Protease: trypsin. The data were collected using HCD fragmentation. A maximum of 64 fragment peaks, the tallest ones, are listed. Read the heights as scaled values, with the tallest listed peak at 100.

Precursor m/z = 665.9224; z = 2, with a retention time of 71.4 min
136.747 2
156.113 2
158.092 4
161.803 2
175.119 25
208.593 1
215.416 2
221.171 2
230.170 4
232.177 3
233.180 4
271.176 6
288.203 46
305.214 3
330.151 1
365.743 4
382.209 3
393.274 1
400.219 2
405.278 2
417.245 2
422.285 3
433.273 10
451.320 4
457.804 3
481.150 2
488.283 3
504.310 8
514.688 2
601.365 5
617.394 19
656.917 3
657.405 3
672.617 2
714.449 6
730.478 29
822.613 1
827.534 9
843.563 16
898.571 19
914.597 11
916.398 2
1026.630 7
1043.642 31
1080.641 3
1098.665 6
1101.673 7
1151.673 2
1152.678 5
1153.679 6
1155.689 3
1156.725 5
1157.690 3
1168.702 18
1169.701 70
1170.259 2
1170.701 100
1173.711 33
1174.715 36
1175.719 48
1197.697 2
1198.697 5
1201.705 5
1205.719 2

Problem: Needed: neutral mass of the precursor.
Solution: Evaluating 2 × (m/z − 1.00728) gives 1329.830 Da.

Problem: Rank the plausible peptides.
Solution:
#1 [TMTpro]-QALLLAELR | 0.99

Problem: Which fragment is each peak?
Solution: {"y1-NH3": 158.092, "y1": 175.119, "y2-NH3": 271.176, "y2": 288.203, "whole tag": 305.214, "y3-NH3": 400.219, "a1": 405.278, "y3": 417.245, "b1": 433.273, "y4": 488.283, "b2": 504.310, "y5": 601.365, "b3": 617.394, "precursor-H2O 2+": 656.917, "precursor-NH3 2+": 657.405, "y6": 714.449, "b4": 730.478, "y7": 827.534, "b5": 843.563, "y8": 898.571, "b6": 914.597, "b7": 1043.642, "b8": 1156.725}

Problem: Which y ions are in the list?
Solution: y1, y2, y3, y4, y5, y6, y7 and y8.

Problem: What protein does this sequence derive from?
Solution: WD repeat-containing protein 7 (Wdr7, Q920I9), residues 1027 to 1035.